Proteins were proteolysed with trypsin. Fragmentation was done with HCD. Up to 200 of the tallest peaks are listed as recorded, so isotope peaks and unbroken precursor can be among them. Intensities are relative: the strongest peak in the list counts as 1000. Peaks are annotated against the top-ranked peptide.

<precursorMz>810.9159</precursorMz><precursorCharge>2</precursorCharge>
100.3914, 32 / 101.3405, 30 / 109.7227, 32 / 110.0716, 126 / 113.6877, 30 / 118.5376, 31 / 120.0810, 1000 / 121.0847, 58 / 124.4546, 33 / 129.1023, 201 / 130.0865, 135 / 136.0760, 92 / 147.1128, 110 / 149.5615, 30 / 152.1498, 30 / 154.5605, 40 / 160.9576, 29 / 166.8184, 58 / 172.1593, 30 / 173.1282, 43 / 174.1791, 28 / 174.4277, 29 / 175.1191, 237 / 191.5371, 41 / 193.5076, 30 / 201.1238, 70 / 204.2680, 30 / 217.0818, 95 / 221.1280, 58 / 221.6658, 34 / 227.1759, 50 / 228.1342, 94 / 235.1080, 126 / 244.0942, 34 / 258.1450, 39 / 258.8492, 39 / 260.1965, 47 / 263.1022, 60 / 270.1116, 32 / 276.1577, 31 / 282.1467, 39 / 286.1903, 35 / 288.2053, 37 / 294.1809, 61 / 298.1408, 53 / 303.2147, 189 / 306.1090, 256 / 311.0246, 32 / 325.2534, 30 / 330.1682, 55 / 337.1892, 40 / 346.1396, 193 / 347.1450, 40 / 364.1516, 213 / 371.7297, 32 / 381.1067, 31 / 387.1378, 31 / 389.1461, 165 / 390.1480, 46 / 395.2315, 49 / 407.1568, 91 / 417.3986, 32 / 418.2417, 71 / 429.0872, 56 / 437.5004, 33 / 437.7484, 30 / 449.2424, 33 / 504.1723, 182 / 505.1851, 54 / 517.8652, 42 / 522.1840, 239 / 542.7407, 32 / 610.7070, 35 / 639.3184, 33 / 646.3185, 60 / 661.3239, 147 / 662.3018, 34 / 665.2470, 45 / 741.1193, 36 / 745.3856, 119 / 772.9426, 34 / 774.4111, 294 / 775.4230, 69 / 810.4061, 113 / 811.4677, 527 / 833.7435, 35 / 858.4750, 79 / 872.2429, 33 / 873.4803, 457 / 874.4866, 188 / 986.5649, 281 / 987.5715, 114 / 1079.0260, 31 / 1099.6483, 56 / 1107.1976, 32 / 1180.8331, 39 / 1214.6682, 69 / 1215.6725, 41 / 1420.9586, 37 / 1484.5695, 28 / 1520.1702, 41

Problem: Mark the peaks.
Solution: 147.1128 [y1 +K], 303.2147 [y2 +R], 418.2417 [y3 +D], 661.3239 [y5 +NE], 774.4111 [y6 +I], 873.4803 [y7 +V], 986.5649 [y8 +I], 1099.6483 [y9 +L], 1214.6682 [y10 +D], 306.1090 [b2 +[Carbamyl]-DF], 407.1568 [b3 +T], 522.1840 [b4 +D], 129.1023 [y1-H2O], 130.0865 [y1-NH3], 286.1903 [y2-NH3], 389.1461 [b3-H2O], 504.1723 [b4-H2O], 217.0818 [int TD], 227.1759 [int LI], 228.1342 [int IN], 244.0942 [int NE], 330.1682 [int TDL], 346.1396 [int FTD-H2O], 364.1516 [int FTD], 120.0810 [imm. F], 121.0847 [imm. F isotope], 347.1450 [int FTD-H2O isotope], 390.1480 [b3-H2O isotope], 874.4866 [y7 isotope], 987.5715 [y8 isotope], 1215.6725 [y10 isotope]

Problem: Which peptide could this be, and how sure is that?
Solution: [Carbamyl]-DFTDLIVINEDRK
Certainty: 99%
Alternatives: none

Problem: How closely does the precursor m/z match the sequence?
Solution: The error is +1.1 ppm, given a calculated m/z of 810.9150.

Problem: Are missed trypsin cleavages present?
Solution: Cleavage was missed after R12, for a total of 1.

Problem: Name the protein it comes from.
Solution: Ribosome production factor 1 (RPF1, Q9H9Y2), residues 191 to 203.

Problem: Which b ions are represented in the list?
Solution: b2, b3 and b4.